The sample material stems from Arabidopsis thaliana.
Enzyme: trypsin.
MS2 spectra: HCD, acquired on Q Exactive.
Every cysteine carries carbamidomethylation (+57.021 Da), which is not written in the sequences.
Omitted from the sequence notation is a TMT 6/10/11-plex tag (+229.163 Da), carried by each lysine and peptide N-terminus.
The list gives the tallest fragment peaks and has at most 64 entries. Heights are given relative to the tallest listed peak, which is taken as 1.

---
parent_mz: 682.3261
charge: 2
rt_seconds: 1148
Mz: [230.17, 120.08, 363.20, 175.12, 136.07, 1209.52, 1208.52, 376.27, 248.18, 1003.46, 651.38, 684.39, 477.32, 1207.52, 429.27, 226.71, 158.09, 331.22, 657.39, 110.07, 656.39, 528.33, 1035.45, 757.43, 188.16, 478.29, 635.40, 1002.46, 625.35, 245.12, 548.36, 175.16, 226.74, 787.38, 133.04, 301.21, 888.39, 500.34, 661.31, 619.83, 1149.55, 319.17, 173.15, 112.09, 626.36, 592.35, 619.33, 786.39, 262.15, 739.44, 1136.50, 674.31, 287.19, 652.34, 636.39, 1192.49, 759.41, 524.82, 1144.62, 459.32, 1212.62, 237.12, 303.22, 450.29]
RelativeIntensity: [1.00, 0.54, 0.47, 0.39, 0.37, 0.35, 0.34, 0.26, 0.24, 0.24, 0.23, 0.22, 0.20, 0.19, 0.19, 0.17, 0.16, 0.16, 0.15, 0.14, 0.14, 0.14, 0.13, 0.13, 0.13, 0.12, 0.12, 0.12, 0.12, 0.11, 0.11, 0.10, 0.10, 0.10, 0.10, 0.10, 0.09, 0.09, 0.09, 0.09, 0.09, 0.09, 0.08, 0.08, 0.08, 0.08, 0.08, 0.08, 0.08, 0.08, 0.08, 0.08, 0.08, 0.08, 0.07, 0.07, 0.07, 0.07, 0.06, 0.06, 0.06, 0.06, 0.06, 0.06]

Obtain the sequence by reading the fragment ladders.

The precursor ion (m/z 682.3261, charge 2+) has a neutral mass of 1362.638 Da.

Starting from water plus a proton (19.018), the y series reads from the C-terminus:
y1 175.12: +156.10 = R
y2 262.15: +87.03 = S
y3 363.20: +101.05 = T
From the last y ion to the whole peptide (MH+): 1000.44 = residues not identified by this step

b ladder, starting at 1.007 for a proton, read from the N-terminus:
b1 331.22: +330.21 = T with the terminal +229.16
b2 478.29: +147.07 = F
b3 625.35: +147.06 = F

The complement of y 363.20 lies 376.10 from b 625.35: residues not identified by this step

Result: TFF[gap 376.10]TSR, incomplete where a mass is shown.

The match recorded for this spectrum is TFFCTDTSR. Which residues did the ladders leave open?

376.10 = C(+57.02)TD (calculated 376.105)
The whole peptide comes to 1362.644 Da, against 1362.638 measured.

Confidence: firm
What each peak is: 112.09 = Imm-R-NH3; 120.08 = Imm-F; 133.04 = Imm-C(cam); 158.09 = y1-NH3; 175.12 = y1; 230.17 = intact tag; 245.12 = y2-NH3; 262.15 = y2; 303.22 = a1; 331.22 = b1; 363.20 = y3; 450.29 = a2; 478.29 = b2; 625.35 = b3; 626.36 = b3 isotope
Further peaks fit a co-eluting peptide: AQVQTYGGDFDSATK (3+, m/z 682.69): 376.27 = y1; 429.27 = b2; 477.32 = y2; 528.33 = b3; 548.36 = y3; 635.40 = y4; 656.39 = b4; 757.43 = b5